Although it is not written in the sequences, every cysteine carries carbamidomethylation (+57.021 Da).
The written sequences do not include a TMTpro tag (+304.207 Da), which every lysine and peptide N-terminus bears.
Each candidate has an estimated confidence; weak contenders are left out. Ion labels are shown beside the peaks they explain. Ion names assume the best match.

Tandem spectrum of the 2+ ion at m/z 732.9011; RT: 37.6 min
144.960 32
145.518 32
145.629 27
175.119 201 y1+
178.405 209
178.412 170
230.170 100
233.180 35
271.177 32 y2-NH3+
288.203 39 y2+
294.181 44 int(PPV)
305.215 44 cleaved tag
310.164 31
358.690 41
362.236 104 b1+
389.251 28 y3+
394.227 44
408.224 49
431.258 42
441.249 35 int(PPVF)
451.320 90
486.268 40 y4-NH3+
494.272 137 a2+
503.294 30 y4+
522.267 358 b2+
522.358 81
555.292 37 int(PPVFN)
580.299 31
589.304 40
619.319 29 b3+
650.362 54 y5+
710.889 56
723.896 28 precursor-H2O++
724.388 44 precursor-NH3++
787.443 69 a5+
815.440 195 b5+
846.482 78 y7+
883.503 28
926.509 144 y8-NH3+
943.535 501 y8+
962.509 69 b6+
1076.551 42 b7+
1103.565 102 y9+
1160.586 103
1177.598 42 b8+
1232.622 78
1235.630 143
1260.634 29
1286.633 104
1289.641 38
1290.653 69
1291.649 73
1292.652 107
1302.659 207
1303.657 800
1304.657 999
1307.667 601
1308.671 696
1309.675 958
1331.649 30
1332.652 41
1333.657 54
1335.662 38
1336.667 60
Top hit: GCPPVFNTLR, probability 99%
Chemical formula: C59[13C]7H106N16[15N]2O17S
Precursor mass error: -0.2 ppm
Backbone bonds with an ion: 8 of 9
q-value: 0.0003
From protein: N-alpha-acetyltransferase 15, NatA auxiliary subunit (NAA15, Q9BXJ9)
Position in protein: 321-330
Taxon: Homo sapiens
Observed mass: 1463.788 Da
Order not fixed by the main ion series: P4-V5

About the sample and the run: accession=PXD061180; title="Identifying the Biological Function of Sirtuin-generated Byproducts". The biological source of the sample is Homo sapiens. Recorded for this sample: strain: HCT116; material: cell lysate; extract: soluble fraction after 48-58 °C heat gradient; multiplexed treatments: water control, O-acetyl-ADP-ribose, ADP-ribose, nicotinamide, NAD, AMP (1 mM each). Peptides were generated by digestion with trypsin. Fragmentation: HCD; instrument: Orbitrap Fusion Lumos.